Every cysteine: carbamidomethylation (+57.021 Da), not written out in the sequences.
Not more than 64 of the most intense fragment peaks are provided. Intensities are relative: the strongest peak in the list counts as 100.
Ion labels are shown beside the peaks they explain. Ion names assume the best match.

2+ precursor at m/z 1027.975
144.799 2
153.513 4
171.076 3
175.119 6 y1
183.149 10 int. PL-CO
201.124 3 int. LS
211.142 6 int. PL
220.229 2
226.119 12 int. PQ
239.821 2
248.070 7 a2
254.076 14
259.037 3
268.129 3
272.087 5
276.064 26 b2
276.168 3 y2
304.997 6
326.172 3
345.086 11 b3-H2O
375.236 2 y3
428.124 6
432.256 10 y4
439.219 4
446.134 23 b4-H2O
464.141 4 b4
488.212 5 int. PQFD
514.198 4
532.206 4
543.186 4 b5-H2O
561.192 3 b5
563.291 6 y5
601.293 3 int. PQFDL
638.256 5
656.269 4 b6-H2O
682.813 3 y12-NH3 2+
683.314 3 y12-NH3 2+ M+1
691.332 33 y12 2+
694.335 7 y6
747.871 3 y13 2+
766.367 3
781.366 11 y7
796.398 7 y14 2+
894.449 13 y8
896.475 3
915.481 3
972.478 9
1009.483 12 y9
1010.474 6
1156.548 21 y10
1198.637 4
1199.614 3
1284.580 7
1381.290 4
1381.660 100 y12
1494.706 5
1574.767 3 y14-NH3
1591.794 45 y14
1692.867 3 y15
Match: DCSTPLPQFDLSMMGVTR
Conf.: 0.99
Modified residues: only the fixed ones; Matched intensity: 78%; Cleavages seen: 15 of 17; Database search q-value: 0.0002

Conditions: Proteins were digested with trypsin. Recorded with HCD fragmentation (instrument: Q Exactive HF-X).